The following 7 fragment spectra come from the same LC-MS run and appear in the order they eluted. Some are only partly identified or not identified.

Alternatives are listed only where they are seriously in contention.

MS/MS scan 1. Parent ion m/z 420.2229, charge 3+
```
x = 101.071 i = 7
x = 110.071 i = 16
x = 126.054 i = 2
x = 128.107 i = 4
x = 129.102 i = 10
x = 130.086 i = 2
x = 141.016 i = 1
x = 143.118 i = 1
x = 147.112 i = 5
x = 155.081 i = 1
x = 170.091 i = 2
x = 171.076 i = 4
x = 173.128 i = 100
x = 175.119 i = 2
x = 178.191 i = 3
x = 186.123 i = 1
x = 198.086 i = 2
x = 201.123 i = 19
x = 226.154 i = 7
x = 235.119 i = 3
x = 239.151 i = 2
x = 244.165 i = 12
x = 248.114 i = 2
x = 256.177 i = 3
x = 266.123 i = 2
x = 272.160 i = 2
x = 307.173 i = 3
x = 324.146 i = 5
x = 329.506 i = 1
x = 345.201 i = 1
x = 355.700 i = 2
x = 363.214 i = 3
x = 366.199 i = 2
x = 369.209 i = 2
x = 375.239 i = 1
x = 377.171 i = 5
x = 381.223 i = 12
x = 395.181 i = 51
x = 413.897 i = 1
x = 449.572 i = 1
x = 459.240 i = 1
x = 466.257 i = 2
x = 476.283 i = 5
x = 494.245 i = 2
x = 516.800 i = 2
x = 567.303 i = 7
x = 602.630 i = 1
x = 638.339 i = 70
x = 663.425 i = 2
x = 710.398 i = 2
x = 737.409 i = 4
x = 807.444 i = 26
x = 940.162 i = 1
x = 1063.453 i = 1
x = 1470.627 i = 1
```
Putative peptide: unidentified

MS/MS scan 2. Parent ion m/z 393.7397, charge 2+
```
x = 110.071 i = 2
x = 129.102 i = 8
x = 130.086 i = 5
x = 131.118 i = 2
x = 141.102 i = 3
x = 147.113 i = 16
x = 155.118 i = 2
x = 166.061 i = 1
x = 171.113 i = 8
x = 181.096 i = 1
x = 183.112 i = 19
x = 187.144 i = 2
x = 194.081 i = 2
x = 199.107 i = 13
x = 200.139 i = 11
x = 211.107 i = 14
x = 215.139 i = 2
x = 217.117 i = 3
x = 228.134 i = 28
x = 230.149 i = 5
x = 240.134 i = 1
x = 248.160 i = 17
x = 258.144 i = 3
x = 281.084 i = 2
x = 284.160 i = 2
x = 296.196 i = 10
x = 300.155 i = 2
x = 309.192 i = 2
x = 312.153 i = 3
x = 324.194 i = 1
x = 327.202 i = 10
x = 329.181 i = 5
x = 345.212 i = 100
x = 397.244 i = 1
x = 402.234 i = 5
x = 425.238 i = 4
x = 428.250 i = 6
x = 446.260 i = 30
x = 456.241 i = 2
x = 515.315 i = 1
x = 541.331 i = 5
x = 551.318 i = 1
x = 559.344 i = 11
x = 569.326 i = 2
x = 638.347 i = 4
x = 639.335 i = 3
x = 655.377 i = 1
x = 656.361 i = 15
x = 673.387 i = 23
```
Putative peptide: LNITPTK
Confidence in the match: 95%
Assigned peaks:
m/z 129.102: y1-H2O
m/z 130.086: y1-NH3
m/z 147.113: y1
m/z 171.113: int. TP-CO
m/z 181.096: int. TP-H2O
m/z 187.144: int. IT-CO
m/z 199.107: int. TP
m/z 200.139: a2
m/z 211.107: b2-NH3
m/z 215.139: int. IT
m/z 228.134: b2
m/z 230.149: y2-H2O
m/z 248.160: y2
m/z 300.155: int. TPT
m/z 324.194: b3-NH3
m/z 327.202: y3-H2O
m/z 329.181: int. NIT
m/z 345.212: y3
m/z 425.238: b4-NH3
m/z 428.250: y4-H2O
m/z 446.260: y4
m/z 541.331: y5-H2O
m/z 559.344: y5
m/z 655.377: y6-H2O
m/z 656.361: y6-NH3
m/z 673.387: y6

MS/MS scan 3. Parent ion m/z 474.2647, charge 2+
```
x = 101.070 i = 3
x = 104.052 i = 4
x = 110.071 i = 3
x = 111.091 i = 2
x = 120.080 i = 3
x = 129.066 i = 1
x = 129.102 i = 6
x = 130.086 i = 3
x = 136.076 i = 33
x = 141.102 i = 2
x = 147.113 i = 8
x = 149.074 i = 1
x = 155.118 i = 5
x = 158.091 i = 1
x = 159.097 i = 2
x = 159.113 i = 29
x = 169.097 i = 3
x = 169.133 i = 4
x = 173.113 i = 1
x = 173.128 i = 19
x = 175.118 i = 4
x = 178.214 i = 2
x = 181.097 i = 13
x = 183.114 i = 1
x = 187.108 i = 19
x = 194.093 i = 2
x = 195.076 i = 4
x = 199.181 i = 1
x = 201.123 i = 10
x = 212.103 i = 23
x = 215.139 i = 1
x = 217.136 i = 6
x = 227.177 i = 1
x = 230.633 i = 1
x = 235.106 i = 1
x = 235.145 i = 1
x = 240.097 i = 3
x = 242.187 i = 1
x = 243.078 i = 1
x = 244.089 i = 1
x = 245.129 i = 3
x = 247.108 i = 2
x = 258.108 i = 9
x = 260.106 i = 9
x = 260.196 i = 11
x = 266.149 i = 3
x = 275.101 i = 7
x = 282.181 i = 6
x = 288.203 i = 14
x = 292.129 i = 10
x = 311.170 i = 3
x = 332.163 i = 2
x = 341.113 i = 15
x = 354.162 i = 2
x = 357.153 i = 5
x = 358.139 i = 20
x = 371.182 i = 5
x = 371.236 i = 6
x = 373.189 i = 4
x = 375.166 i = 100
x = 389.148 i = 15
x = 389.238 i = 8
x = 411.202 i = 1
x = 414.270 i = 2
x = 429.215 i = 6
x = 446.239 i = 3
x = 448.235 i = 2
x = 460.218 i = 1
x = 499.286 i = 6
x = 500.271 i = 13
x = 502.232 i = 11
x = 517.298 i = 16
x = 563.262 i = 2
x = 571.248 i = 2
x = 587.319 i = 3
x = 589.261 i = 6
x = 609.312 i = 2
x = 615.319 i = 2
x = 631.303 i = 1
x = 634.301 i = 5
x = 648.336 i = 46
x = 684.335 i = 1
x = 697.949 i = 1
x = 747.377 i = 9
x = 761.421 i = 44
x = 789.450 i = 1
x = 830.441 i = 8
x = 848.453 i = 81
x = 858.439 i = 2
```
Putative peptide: unknown

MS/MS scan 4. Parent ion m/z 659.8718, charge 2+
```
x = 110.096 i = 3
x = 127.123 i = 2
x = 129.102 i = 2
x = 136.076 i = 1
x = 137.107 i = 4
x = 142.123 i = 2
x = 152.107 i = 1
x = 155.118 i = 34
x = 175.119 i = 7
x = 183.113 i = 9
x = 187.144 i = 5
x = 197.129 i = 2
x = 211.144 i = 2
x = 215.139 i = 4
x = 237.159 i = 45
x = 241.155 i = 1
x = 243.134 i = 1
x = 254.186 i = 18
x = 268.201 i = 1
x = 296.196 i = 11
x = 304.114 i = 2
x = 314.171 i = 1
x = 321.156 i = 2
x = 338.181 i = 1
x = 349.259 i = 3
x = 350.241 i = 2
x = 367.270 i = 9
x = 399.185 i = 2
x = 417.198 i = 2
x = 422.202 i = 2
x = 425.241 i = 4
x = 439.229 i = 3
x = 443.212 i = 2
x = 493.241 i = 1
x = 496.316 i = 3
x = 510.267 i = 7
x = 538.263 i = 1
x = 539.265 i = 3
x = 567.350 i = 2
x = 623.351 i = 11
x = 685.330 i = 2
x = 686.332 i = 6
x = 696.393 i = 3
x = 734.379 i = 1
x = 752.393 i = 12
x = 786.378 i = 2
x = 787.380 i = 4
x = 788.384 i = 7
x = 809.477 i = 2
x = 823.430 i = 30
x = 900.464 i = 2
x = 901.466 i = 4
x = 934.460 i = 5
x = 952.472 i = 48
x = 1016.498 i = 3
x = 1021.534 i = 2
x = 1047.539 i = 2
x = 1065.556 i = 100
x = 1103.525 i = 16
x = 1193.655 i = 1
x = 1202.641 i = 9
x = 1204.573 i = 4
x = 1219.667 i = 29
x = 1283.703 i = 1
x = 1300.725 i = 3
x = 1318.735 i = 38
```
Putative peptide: not identified

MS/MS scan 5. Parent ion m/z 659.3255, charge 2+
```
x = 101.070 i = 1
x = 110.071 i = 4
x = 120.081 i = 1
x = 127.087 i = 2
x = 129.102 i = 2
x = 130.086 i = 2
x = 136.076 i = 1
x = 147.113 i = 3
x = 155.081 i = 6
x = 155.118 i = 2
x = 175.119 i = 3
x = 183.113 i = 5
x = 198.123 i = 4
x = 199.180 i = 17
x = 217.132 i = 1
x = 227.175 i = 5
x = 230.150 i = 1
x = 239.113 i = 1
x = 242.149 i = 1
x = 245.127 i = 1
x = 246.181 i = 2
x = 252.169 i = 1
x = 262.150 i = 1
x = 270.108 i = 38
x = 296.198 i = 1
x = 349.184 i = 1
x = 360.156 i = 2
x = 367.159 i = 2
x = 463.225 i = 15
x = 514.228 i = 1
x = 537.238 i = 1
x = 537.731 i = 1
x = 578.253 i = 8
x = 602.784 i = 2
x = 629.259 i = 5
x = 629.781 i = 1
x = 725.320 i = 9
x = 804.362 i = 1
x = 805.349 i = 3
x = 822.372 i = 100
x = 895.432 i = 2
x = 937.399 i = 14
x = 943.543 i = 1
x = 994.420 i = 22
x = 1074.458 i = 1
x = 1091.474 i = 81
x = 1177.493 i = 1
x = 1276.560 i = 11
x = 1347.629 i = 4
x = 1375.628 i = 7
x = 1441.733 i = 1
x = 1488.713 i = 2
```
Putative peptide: unidentified

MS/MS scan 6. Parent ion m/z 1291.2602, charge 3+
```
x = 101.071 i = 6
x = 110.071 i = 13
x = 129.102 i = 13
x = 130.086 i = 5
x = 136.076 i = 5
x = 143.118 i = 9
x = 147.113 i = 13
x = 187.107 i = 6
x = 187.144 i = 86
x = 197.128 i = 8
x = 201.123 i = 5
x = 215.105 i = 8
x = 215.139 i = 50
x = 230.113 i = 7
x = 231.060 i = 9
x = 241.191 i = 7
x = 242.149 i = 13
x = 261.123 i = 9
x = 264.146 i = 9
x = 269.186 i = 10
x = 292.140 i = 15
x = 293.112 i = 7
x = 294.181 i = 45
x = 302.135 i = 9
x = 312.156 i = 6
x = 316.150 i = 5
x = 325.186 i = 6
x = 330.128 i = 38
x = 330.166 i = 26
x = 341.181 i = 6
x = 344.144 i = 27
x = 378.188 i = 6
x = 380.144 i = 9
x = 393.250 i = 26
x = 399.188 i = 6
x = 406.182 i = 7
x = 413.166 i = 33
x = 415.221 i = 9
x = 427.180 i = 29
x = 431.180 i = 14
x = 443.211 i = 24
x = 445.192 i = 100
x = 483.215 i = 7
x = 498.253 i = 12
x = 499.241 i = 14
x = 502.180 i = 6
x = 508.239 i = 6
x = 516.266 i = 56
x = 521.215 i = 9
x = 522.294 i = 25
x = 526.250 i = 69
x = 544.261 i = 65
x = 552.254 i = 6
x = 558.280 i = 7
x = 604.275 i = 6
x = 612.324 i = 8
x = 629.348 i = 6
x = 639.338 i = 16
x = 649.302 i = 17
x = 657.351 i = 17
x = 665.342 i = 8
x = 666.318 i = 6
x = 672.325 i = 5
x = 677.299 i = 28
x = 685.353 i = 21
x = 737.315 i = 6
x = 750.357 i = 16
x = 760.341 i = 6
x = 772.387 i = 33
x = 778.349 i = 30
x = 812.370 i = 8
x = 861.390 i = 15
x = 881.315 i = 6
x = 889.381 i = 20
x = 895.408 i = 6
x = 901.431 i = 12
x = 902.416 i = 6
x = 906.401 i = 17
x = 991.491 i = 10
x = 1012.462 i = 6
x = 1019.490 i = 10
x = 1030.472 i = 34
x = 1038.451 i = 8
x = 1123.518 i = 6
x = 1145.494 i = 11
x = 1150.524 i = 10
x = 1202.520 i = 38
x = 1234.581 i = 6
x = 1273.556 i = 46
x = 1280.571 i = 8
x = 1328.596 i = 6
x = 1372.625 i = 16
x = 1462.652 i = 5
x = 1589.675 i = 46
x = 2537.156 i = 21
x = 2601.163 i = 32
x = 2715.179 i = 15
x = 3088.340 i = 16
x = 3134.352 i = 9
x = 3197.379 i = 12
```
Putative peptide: none found

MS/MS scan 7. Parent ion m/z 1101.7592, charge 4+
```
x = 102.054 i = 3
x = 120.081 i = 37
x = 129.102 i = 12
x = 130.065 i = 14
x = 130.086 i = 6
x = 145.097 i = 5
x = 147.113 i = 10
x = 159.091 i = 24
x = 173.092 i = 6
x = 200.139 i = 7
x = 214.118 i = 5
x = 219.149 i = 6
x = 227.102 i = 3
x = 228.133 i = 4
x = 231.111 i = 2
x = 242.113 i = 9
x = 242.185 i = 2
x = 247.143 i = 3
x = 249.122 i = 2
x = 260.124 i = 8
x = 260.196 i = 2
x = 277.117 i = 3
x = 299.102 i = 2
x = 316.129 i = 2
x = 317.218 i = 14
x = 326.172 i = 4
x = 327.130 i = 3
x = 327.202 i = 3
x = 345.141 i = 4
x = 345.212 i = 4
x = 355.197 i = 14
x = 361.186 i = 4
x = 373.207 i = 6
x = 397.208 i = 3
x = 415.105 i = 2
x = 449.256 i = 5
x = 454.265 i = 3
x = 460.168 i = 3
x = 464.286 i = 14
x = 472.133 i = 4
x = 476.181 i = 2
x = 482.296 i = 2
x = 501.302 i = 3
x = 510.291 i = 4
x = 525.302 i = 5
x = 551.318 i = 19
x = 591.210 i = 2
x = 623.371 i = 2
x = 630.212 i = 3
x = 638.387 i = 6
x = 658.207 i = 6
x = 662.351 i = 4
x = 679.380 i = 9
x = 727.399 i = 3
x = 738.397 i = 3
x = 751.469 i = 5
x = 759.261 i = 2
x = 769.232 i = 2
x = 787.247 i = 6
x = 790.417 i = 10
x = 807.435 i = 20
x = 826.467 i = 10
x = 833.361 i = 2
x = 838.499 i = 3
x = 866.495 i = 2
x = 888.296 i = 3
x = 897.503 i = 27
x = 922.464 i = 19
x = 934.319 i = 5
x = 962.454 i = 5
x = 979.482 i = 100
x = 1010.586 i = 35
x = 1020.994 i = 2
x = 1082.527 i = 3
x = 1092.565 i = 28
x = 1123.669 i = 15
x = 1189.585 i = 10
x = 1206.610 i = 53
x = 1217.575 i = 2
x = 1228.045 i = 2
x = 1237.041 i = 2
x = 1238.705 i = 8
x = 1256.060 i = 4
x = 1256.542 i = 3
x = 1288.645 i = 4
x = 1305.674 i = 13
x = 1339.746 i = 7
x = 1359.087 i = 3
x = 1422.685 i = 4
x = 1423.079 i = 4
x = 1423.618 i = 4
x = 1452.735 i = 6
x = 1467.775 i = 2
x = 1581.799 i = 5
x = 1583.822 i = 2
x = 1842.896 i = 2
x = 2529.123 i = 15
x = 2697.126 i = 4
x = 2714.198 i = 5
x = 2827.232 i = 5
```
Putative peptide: no reliable match

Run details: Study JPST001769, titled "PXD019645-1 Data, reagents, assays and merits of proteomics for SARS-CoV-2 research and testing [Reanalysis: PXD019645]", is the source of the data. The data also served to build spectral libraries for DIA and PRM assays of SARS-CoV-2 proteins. Proteins were cut into peptides with trypsin. Run on Orbitrap Fusion Lumos.